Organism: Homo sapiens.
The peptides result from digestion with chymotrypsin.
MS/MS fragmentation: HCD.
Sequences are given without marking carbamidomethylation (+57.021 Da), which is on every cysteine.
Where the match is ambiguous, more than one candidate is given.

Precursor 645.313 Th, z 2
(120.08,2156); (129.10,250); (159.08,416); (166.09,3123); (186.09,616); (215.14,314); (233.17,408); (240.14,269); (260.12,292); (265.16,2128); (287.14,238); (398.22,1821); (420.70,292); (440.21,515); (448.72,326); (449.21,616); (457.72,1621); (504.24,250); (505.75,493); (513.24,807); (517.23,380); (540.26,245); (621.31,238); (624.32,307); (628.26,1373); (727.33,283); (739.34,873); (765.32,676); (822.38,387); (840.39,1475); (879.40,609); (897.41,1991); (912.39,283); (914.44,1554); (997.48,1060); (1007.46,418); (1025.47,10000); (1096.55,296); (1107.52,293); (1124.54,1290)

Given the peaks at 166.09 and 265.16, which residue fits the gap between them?
Observed 99.07, residue mass 99.07, matched to valine (V).

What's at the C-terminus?
Phenylalanine, symbol F.

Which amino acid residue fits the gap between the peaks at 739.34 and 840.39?
gap=101.05; residue=threonine (T); residue mass=101.05

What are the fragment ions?
immonium F = 120.08, TG internal = 159.08, y1 = 166.09, GQ internal = 186.09, a2 = 233.17, y2 = 265.16, TGQ internal = 287.14, b3 = 398.22, b7++ = 420.70, b8-H2O++ = 440.21, b8++ = 449.21, b9-H2O++ = 504.24, b9++ = 513.24, b5 = 624.32, PEDTGQ internal = 628.26, b6 = 739.34, b7-H2O = 822.38, b7 = 840.39, b8-H2O = 879.40, b8 = 897.41, a9 = 997.48, b9-H2O = 1007.46, b9 = 1025.47, a10 = 1096.55, b10-NH3 = 1107.52, b10 = 1124.54

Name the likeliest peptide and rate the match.
LFHPEDTGQVF
Estimated confidence: almost certain, 99%
Runners-up: n/a

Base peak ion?
m/z 1025.47 is b9: the first 9 residues (LFHPEDTGQ), charge 1+.

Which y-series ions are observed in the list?
y1 and y2.